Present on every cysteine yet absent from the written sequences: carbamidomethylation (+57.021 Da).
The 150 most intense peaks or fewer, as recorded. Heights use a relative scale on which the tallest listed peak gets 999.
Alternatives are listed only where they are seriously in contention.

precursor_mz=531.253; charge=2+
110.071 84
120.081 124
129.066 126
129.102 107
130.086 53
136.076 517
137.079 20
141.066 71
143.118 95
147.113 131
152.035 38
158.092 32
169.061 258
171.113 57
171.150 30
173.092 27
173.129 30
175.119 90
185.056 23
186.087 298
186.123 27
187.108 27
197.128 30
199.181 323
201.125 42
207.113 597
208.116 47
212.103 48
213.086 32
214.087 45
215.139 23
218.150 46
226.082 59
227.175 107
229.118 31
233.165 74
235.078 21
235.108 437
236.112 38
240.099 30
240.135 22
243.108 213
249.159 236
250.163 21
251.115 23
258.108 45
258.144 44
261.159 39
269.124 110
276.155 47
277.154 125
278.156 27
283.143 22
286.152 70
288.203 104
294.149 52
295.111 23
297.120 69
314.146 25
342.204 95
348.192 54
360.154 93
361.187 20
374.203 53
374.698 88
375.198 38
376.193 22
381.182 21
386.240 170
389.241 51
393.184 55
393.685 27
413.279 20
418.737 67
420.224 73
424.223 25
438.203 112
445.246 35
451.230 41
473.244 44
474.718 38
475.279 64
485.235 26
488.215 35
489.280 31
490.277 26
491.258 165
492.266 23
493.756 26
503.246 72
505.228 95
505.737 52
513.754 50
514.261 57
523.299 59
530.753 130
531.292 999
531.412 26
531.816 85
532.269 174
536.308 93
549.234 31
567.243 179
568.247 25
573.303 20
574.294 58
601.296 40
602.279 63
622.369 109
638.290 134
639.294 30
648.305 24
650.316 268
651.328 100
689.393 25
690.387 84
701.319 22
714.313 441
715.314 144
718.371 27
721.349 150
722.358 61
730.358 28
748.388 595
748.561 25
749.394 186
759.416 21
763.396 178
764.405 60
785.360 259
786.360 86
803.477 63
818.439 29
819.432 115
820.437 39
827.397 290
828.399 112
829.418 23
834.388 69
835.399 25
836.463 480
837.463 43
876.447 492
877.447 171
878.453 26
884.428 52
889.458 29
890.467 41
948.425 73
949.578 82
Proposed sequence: AYIFEGSM[+15.9949]K (prob. 99%)
Calculated monoisotopic mass: 1060.4899 Da
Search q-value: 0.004
Protein: Putative vacuolar ATPase assembly integral membrane protein vma21-like (SMAX5B_019167, A0A2U9C6T6)
Taxon: Scophthalmus maximus
Observed mass: 1060.491 Da
Order not fixed by the main ion series: A1-Y2
Marked peaks: 120.081 = immonium F, 129.102 = y1-H2O, 130.086 = y1-NH3, 136.076 = immonium Y, 137.079 = immonium Y M+1, 147.113 = y1, 207.113 = a2, 208.116 = a2 M+1, 235.108 = b2, 236.112 = b2 M+1, 294.149 = y2, 348.192 = b3, 374.203 = y4-CH4SO, 381.182 = y3, 438.203 = y4, 503.246 = y5-CH4SO, 549.234 = y5-H2O, 567.243 = y5, 568.247 = y5 M+1, 650.316 = y6-CH4SO, 714.313 = y6, 715.314 = y6 M+1, 763.396 = y7-CH4SO, 764.405 = y7-CH4SO M+1, 827.397 = y7, 828.399 = y7 M+1
Likely co-fragmented peptide: IYFM[+15.9949]AGTSR [z=2] - 175.119 = y1, 277.154 = b2, 420.224 = y4, 424.223 = b3, 491.258 = y5, 638.290 = y6, 785.360 = y7, 948.425 = y8

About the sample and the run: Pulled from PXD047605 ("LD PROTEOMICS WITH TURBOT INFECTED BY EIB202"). Organism(s): Scophthalmus maximus. Recorded for this sample: material: liver lipid droplets; time: 48 hours post-injection; treatment: PBS injection (control). Digestion protease: trypsin. Fragment spectra were generated by HCD and measured on Q Exactive HF.